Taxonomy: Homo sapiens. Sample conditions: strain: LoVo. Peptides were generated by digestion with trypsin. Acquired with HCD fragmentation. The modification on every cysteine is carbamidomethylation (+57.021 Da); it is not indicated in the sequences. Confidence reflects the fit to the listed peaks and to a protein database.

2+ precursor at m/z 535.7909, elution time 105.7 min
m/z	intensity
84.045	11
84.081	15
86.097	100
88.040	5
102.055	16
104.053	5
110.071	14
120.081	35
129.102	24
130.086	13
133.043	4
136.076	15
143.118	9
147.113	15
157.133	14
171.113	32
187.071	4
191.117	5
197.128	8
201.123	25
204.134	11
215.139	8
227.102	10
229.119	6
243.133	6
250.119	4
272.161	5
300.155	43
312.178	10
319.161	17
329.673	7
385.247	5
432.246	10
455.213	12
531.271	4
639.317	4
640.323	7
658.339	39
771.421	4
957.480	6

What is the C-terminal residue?
Lysine [K].

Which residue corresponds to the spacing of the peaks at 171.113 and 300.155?
Taking the difference yields 129.042, in agreement with glutamate (E), residue mass 129.043.

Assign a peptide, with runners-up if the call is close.
LGELPEIN(+0.98)GK
How sure: firm
Could also be: none close

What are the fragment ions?
84.05 = E-H2O immonium, 84.08 = K-NH3 immonium, 86.10 = L/I immonium, 102.06 = E immonium, 129.10 = y1-H2O, 130.09 = y1-NH3, 143.12 = a2, 147.11 = y1, 171.11 = b2, 187.07 = int GE, 201.12 = int IN(+0.98)-CO, 204.13 = y2, 215.14 = int EL-CO, 227.10 = int PE, 229.12 = int IN(+0.98), 243.13 = int EL, 272.16 = a3, 300.16 = b3, 319.16 = y3, 329.67 = y6++, 432.25 = y4, 455.21 = int PEIN(+0.98), 658.34 = y6, 771.42 = y7, 957.48 = y9

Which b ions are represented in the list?
b2 and b3.

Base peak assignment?
Ion: L/I immonium. m/z: 86.097. Corresponds to the immonium ion of leucine or isoleucine.